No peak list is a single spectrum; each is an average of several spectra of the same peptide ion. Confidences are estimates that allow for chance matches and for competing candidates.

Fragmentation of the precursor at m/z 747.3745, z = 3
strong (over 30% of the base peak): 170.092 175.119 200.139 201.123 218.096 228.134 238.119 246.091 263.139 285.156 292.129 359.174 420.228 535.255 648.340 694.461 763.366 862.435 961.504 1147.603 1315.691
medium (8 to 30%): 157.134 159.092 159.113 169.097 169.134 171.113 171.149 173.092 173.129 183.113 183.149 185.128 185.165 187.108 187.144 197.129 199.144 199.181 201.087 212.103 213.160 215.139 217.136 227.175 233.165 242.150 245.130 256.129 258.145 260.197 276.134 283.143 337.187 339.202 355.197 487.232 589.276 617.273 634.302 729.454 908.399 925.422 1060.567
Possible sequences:
1) NMIGAFYQPASVVVDLDC[+57.0215]LK: near certain
PTMs: carbamidomethylation on C18
Formula: C100H158N24O30S2
Intensity explained: 62%
From protein: 3-dehydroquinate synthase (aroB, P07639)
Residues whose order the peaks leave open: N1-M2, G4-A5, Y7-Q8, P9-A10, L19-K20
Interpreted peaks: 862.44: y_7; 763.37: y_6; 961.50: y_8; 246.09: b_2; 218.10: a_2; 648.34: y_5; 1315.69: y_12; 359.17: b_3; 238.12: internal PAS-H2O; 420.23: y_3; 1147.60: y_10; 292.13: internal YQ; 535.26: y_4; 169.10: internal PA; 276.13: internal GAF; 171.11: internal IG; 925.42: b_8; 242.15: internal IGA; 634.30: b_6; 617.27: b_6-NH3; 256.13: internal PAS; 217.14: internal MI-CO; 487.23: b_5; 1060.57: y_9; 908.40: b_8-NH3; 171.15: internal VV-CO; 187.11: internal SV; 260.20: y_2; 355.20: internal PASV; 258.15: internal ASV; 245.13: internal MI; 159.11: internal SV-CO; 199.14: internal VV

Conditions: Organism(s): Escherichia coli. Peptides were fragmented with HCD.